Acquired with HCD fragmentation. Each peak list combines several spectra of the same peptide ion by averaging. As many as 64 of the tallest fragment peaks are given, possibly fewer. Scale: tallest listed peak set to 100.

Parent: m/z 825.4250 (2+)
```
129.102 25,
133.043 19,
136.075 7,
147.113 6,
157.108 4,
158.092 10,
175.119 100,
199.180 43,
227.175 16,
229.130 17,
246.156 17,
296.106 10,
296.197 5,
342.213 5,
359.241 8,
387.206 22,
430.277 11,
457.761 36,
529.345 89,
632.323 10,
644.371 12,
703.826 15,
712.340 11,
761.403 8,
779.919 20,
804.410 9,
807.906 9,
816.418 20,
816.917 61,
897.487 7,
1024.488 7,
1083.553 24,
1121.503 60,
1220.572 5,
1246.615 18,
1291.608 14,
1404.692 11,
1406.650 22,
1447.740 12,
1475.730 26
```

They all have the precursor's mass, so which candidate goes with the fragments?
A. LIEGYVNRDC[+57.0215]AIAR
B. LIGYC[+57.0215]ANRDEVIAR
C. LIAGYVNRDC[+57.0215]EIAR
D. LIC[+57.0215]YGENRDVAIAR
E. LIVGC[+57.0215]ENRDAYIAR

Result: D, LIC[+57.0215]YGENRDVAIAR.

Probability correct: 0.99
Peaks accounted for:
y1 175.119
y2 246.156
y3 359.241
y4 430.277
y5 529.345
y6 644.371
y8²⁺ 457.761
y11²⁺ 632.323
y12²⁺ 712.340
b2 227.175
b3 387.206
b9 1121.503
b10 1220.572
b11 1291.608
b12 1404.692
b13 1475.730
y1-H2O 157.108
y1-NH3 158.092
y2-NH3 229.130
y3-NH3 342.213
y8-NH3 897.487
y10-NH3 1083.553
y11-NH3 1246.615
y12-NH3 1406.650
y12-NH3²⁺ 703.826
a2 199.180
a13 1447.740
p-H2O²⁺ 816.418
p-NH3²⁺ 816.917
C(cam) immonium 133.043
Y immonium 136.075